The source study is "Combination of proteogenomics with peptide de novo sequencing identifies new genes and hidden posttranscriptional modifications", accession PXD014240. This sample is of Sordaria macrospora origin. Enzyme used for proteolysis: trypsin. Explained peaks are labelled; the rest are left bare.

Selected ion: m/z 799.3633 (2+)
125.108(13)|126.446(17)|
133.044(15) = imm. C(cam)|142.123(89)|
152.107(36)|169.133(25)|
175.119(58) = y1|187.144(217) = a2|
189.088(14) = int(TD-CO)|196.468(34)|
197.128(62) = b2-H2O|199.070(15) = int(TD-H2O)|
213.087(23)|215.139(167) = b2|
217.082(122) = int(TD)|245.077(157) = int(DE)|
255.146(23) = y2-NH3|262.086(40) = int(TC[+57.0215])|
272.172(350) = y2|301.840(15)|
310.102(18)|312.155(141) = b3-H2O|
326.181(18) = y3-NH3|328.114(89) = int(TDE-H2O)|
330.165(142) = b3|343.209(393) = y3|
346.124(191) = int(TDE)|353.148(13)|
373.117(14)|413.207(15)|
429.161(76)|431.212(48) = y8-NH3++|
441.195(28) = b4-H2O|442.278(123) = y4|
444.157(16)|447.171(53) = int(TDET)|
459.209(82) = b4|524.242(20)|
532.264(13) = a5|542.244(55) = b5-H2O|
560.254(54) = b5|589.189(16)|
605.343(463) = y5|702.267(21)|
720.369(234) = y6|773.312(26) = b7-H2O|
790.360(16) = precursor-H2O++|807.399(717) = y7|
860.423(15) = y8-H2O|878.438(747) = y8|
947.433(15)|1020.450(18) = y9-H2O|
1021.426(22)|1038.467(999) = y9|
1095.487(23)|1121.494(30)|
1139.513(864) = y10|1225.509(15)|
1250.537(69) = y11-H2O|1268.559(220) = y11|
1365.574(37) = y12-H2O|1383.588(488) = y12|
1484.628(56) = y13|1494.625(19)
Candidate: LTDETC[+57.0215]ASDYVAPR
Estimated probability: 99%
PTMs: carbamidomethylation on C6
Share of listed intensity explained: 93%
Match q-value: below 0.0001
From protein: Pyrroloquinoline quinone-dependent pyranose dehydrogenase beta-propeller domain-containing protein (SMACR_09305, A0A8S8ZWW0)
Position in protein: 315-328
Protein's organism: Sordaria macrospora
Observed mass: 1596.712 Da